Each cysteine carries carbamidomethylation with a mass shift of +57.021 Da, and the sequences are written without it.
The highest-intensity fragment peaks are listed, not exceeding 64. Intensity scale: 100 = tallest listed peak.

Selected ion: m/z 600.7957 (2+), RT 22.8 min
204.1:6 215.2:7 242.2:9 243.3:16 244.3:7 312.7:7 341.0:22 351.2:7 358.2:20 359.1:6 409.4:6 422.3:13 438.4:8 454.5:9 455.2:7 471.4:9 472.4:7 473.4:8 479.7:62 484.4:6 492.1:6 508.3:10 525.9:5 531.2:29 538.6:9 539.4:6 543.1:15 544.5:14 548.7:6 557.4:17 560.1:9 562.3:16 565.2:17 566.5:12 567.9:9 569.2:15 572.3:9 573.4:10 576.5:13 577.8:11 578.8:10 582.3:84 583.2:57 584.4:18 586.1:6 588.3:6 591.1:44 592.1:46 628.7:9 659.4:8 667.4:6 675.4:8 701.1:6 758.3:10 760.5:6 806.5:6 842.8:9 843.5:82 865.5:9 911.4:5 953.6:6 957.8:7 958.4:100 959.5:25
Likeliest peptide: IEDPSQDQLR [0.99]
PTMs: none | Formula: C49H81N15O20 | Monoisotopic mass: 1199.5782 Da | Mass error: -1.2 ppm | Matched intensity: 41% | Bond coverage: 6 of 9 | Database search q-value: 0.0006 | Measured neutral mass: 1199.577 Da | Order not fixed by the main ion series: D7-R10
Interpreted peaks: a2 215.2 | b2 243.3 | b3 358.2 | b3 13C 359.1 | y7++ 422.3 | b4 455.2 | y8++ 479.7 | y4 531.2 | y9++ 544.5 | precursor-H2O++ 592.1 | y5 659.4 | y7 843.5 | y8 958.4 | y8 13C 959.5

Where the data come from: Taxonomy: Verticillium longisporum. Protease used: trypsin. Mass spectrometer LTQ Orbitrap Velos, fragmentation CID. Fragment masses are of low resolution, good to about 0.5 m/z.